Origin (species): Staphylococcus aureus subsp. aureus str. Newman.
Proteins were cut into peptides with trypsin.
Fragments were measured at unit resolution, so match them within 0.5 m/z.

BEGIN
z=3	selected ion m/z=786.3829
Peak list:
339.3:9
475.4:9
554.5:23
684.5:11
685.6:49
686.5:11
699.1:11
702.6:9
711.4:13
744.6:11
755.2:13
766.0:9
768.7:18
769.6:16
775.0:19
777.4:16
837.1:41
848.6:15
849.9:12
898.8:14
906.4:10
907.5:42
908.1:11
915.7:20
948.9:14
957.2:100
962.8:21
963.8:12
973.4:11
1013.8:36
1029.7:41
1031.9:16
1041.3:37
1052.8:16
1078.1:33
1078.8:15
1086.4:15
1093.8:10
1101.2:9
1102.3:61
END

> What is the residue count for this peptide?
20 residues in total.

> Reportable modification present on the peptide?
Yes, it has a heavy SILAC label on K9 and a heavy SILAC label on K20.

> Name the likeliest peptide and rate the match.
- AMEIVDNDK[Label:13C(6)15N(2)]ELENYMTQAVK[Label:13C(6)15N(2)] - firm

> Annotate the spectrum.
| m/z | ion |
|---|---|
| 957.2 | y16++ |
| 1102.3 | b19++ |
| 685.6 | y6 |
| 907.5 | y15++ |
| 837.1 | b14++ |
| 1013.8 | y17++ |
| 1078.1 | y18++ |
| 554.5 | y5 |
| 962.8 | y8 |
| 1052.8 | b18++ |
| 848.6 | y7 |
| 963.8 | y8 isotope |
| 686.5 | y6 isotope |